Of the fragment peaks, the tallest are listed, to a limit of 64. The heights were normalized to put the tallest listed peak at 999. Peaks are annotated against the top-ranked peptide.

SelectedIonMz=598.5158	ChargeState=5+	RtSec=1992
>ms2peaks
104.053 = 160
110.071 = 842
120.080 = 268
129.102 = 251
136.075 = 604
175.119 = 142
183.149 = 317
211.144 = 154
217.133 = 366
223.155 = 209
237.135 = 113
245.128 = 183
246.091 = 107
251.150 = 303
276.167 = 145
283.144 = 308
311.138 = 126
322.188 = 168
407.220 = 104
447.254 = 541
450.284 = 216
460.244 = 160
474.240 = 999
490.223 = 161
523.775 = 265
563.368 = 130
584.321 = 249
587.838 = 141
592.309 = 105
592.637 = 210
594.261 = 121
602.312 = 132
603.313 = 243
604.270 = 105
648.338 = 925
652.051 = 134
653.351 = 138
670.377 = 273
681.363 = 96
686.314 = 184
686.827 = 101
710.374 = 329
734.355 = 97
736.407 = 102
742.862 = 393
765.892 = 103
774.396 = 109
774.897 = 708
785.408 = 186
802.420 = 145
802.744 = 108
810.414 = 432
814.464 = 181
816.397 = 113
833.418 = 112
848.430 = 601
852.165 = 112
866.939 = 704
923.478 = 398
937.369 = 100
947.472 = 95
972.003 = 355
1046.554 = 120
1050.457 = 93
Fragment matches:
175.12: y1
322.19: y2
450.28: y3
563.37: y4
670.38: y10 2+
447.25: y10 3+
785.41: y12 2+
866.94: y13 2+
923.48: y14 2+
972.00: y15 2+
648.34: y15 3+
802.42: y19 3+
251.15: b2
584.32: b5
810.41: b7
947.47: b8
474.24: b8 2+
523.78: b9 2+
710.37: b12 2+
217.13: y3-NH3 2+
816.40: b14-H2O 2+
223.16: a2
183.15: internal LP-CO
211.14: internal LP
237.14: internal HV
110.07: immonium H
120.08: immonium F
136.08: immonium Y
Peptide: HLGYLPEHVPLYDDQRVTEYLKFR, confident
Elemental formula: C139H206N36O38
Theoretical neutral mass: 2987.5294 Da
Precursor mass error: +4.4 ppm
Intensity explained: 61%
Backbone bonds with an ion: 13 of 23
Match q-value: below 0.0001
Protein: ABC transporter related (Amuc_0003, B2UL61)
Measured neutral mass: 2987.543 Da
Order taken from the database: H1-L2, G3-L5, P6-E7, Q15-Y20

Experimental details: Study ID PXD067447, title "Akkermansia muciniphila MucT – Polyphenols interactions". The sample was prepared from Akkermansia muciniphila ATCC BAA-835. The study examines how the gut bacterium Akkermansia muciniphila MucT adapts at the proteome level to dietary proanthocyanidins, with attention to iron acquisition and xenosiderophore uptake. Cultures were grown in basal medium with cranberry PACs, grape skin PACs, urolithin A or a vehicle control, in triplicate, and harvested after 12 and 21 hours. Sample conditions: strain: MucT (ATCC BAA-835); material: cells; medium: basal medium; treatment: vehicle control; time: 21 h. The proteins underwent trypsin digestion. The spectra come from Orbitrap Exploris 480, and fragmentation was by HCD.